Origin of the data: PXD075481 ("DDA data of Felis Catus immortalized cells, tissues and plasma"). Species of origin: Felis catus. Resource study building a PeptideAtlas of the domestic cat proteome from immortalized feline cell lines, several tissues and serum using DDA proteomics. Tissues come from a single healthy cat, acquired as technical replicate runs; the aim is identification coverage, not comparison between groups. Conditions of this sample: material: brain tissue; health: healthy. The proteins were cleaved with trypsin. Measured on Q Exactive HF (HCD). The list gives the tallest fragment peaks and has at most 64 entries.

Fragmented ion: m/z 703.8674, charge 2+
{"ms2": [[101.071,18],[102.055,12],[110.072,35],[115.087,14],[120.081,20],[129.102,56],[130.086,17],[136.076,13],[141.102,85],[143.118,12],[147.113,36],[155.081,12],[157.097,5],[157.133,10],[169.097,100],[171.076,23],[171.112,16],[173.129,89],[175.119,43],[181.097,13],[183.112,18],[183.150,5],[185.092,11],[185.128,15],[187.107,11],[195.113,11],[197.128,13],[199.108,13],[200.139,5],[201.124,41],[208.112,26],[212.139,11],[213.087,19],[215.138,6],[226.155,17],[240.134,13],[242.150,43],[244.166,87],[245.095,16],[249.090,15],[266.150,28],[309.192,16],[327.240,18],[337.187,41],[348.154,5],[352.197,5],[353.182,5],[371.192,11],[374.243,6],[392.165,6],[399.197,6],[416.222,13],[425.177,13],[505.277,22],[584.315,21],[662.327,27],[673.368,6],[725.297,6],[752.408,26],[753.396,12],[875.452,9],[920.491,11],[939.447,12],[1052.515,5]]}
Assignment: LAGLITSM(ox)ETVGAK
Confidence: strong
Modified residues: oxidation on M8 | Chemical formula: C60H107N15O21S | Mass error: -20.2 ppm | Intensity explained: 19% | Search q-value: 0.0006 | Protein match: Exocyst complex component 7 (EXOC7, A0ABI7XY91) | Position in protein: 473-486
Assignments: y1 +K at 147.113 | y4 +VGA at 374.243 | y9 at 939.447 | b2 +LA at 185.128 | b3 +G at 242.150 | y1-H2O at 129.102 | y1-NH3 at 130.086 | y2-H2O at 200.139 | y2-NH3 at 201.124 | y9-CH4SO at 875.452 | a2 at 157.133 | immonium E at 102.055